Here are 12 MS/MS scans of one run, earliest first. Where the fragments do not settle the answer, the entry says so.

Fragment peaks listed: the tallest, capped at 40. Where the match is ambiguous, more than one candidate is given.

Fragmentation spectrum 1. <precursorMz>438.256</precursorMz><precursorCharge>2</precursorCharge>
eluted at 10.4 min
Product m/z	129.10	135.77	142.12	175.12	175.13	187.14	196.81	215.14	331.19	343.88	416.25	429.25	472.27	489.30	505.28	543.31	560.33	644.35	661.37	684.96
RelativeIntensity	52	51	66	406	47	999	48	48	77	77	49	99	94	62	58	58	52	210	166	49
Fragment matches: 175.12 [y1], 187.14 [a2], 215.14 [b2], 331.19 [y6^2], 429.25 [parent-18^2], 472.27 [y4-17], 489.30 [y4], 543.31 [y5-17], 560.33 [y5], 644.35 [y6-17], 661.37 [y6]
Best hit: TITATGRR
How sure: 0.80

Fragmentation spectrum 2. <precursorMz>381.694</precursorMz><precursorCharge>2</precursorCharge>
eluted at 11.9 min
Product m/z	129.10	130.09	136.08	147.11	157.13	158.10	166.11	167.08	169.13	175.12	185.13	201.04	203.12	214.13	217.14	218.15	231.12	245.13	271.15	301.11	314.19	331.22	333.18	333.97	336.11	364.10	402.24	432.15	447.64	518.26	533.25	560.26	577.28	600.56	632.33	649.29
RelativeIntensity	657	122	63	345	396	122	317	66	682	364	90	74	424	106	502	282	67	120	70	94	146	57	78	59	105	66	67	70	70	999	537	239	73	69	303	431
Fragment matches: 129.10 [y1-18], 130.09 [y1-17], 147.11 [y1], 217.14 [a2], 218.15 [y2], 245.13 [b2], 301.11 [int(AND)], 333.18 [y3], 432.15 [int(MAND)], 518.26 [y5], 649.29 [y6]
Best hit: LMANDAK
How sure: 0.90
Monoisotopic mass: 761.3742 Da; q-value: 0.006; Order not fixed by the main ion series: A3-N4

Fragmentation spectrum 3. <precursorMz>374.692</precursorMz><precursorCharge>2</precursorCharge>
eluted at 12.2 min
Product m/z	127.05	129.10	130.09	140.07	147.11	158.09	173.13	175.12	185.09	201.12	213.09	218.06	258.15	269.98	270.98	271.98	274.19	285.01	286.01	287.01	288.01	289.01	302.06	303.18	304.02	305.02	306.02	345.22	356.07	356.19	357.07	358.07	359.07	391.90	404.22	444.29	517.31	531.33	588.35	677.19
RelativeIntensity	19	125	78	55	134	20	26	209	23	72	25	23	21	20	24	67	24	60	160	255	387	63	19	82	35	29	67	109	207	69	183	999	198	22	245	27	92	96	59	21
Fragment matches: 158.09 [y1-17], 175.12 [y1], 218.06 [b2], 274.19 [y2], 345.22 [y3], 444.29 [y4], 531.33 [y5], 588.35 [y6]
Best hit: C(+57.02)GSVAVR
How sure: 0.90
Monoisotopic mass: 747.3698 Da; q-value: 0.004; Order not fixed by the main ion series: none

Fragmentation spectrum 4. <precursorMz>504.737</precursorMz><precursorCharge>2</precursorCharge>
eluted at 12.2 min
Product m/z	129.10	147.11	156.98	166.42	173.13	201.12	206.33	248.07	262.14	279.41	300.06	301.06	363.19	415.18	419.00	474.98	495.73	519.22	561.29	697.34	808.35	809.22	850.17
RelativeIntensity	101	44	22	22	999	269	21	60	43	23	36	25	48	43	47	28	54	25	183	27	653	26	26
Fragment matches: 129.10 [y1-18], 147.11 [y1], 173.13 [a2], 201.12 [b2], 248.07 [int(SC(+57.02))], 262.14 [y2], 363.19 [y3], 415.18 [int(PTTD)], 495.73 [parent-18^2], 561.29 [y5], 808.35 [y7]
Best hit: TVSC(+57.02)PTTDK
How sure: 0.85
Monoisotopic mass: 1007.4594 Da; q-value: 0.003; Order not fixed by the main ion series: T1-V2, S3-C4, P5-T6

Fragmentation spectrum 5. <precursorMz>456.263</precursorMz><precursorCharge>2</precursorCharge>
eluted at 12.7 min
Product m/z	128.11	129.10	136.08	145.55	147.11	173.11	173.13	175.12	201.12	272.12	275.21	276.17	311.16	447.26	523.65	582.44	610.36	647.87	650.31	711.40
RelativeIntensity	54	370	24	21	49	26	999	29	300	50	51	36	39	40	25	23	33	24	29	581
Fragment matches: 129.10 [y1-18], 147.11 [y1], 173.13 [a2], 201.12 [b2], 275.21 [y2], 276.17 [int(FK)], 447.26 [parent-18^2], 610.36 [y5], 711.40 [y6]
Best hit: TVTSTFKK
How sure: 0.70

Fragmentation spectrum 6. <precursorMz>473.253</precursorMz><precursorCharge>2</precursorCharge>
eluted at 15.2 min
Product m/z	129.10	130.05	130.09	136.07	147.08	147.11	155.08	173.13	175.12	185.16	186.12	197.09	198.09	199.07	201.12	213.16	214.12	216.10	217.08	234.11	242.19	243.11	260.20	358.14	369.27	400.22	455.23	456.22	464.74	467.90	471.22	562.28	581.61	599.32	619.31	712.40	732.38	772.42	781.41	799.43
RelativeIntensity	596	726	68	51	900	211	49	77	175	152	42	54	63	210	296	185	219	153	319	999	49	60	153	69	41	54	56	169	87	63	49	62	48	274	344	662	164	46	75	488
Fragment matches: 129.10 [y1-18], 130.09 [y1-17], 147.11 [y1], 186.12 [a2], 197.09 [b2-17], 214.12 [b2], 464.74 [parent-17^2], 562.28 [y5], 619.31 [y6], 732.38 [y7]
Best hit: VNIGGTQEK
How sure: 0.80

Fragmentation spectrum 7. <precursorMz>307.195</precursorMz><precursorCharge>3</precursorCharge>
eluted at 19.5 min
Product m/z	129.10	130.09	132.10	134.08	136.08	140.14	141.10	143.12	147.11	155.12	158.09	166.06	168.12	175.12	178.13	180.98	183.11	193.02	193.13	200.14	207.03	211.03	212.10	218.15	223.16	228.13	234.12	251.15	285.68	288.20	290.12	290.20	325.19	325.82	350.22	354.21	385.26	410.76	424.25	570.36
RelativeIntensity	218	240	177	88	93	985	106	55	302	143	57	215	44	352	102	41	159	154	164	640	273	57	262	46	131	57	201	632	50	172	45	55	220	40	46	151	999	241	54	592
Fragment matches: 129.10 [y1-18], 130.09 [y1-17], 147.11 [y1], 285.68 [y5^2], 350.22 [b3], 354.21 [y6^2], 410.76 [y7^2], 570.36 [y5]
Best hit: VLHPNLVK
How sure: 0.80

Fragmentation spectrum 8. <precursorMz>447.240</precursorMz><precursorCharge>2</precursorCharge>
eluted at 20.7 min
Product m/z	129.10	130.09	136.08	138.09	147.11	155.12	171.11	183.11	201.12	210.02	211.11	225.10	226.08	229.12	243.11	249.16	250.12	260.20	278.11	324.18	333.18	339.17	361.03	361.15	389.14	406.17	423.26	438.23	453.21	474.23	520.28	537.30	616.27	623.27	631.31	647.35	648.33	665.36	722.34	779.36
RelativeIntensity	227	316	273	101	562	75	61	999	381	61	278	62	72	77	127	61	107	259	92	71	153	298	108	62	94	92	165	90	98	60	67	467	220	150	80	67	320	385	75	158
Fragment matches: 129.10 [y1-18], 130.09 [y1-17], 136.08 [imm(Y)], 147.11 [y1], 201.12 [a2], 211.11 [b2-18], 229.12 [b2], 243.11 [int(QN)], 250.12 [int(NY-28)], 260.20 [y2], 278.11 [int(NY)], 333.18 [y5^2], 339.17 [b3-18], 406.17 [int(QNY)], 423.26 [y3], 438.23 [parent-18^2], 453.21 [b4-18], 520.28 [y4-17], 537.30 [y4], 616.27 [b5-18], 648.33 [y5-17], 665.36 [y5]
Best hit: EVQNYIK
How sure: 0.95
Monoisotopic mass: 892.4654 Da; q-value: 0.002; Order not fixed by the main ion series: E1-V2

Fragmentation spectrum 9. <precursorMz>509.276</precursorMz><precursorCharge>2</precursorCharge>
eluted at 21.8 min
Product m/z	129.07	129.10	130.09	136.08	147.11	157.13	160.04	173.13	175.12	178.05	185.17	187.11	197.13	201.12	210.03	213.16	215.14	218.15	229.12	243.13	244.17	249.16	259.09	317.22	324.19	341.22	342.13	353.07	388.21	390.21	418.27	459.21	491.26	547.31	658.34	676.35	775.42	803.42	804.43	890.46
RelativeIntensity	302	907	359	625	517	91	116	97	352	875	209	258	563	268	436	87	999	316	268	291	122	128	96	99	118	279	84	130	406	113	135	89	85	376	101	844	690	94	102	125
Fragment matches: 129.10 [y1-18], 130.09 [y1-17], 147.11 [y1], 185.17 [int(IV-28)], 201.12 [y2-17], 213.16 [int(IV)], 215.14 [a2], 218.15 [y2], 229.12 [int(VE)], 243.13 [b2], 259.09 [int(EE)], 317.22 [y3], 324.19 [b3-18], 388.21 [y7^2], 418.27 [y4], 459.21 [int(VEET)], 547.31 [y5], 658.34 [y6-18], 676.35 [y6], 775.42 [y7]
Best hit: EIVEETVAK
How sure: 0.99
Monoisotopic mass: 1016.5390 Da; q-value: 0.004; Order not fixed by the main ion series: E1-I2

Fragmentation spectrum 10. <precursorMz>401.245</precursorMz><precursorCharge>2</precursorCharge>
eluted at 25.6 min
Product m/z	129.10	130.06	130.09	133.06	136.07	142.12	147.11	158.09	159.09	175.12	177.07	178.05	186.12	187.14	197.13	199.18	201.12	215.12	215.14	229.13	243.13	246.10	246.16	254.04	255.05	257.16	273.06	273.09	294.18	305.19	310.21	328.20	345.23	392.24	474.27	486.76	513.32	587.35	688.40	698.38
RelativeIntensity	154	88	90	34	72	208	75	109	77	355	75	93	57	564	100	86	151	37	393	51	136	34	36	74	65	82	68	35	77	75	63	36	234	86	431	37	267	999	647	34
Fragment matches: 158.09 [y1-17], 175.12 [y1], 187.14 [a2], 197.13 [b2-18], 215.14 [b2], 229.13 [y2-17], 243.13 [int(IE)], 246.16 [y2], 294.18 [y5^2], 310.21 [b3-18], 328.20 [y3-17], 345.23 [y3], 392.24 [parent-18^2], 474.27 [y4], 587.35 [y5], 688.40 [y6]
Best hit: ITIEVAR
How sure: 0.95
Monoisotopic mass: 800.4756 Da; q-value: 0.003; Order not fixed by the main ion series: none

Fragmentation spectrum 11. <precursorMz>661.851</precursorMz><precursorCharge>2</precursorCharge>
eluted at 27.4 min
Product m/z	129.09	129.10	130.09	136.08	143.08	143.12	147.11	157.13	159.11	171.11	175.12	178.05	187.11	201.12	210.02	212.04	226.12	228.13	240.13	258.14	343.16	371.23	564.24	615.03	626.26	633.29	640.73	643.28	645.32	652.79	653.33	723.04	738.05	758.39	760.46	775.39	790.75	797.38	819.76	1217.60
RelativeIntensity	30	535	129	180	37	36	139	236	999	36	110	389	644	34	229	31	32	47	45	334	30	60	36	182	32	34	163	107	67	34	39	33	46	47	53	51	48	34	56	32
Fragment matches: none made
Best hit: no confident match

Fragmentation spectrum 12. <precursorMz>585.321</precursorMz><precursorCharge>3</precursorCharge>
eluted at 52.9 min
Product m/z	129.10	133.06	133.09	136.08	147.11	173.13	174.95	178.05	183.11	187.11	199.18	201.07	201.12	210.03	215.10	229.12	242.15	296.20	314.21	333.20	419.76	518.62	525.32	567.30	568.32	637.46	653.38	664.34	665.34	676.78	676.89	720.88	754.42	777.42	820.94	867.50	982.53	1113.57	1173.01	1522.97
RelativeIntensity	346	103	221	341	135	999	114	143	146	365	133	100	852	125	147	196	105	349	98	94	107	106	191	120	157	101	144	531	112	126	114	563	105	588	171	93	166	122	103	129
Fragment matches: 129.10 [y1-18], 147.11 [y1], 173.13 [a2], 183.11 [b2-18], 187.11 [int(DV-28)], 201.12 [b2], 215.10 [int(DV)], 229.12 [int(LD)], 242.15 [int(LQ)], 296.20 [b3-18], 314.21 [b3], 518.62 [y13^3], 525.32 [y4], 653.38 [y5], 664.34 [y11^2], 720.88 [y12^2], 754.42 [y6], 777.42 [y13^2], 820.94 [y14^2], 867.50 [y7], 982.53 [y8], 1113.57 [y9]
Best hit: LSILDVMDLTQHLQK
How sure: 0.99
Monoisotopic mass: 1752.9444 Da; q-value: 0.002; Order not fixed by the main ion series: D5-V6, H12-Q14

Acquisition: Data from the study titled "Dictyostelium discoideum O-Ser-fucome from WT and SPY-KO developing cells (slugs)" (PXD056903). The biological source of the sample is Dictyostelium discoideum. The sample: strain: AX3; genotype: wild type; treatment: immunoprecipitation with anti-O-Ser-fucose antibody; extract: anti-FOS immunoprecipitate. Cleaved with trypsin. Fragment spectra were generated by HCD and measured on Q Exactive Plus.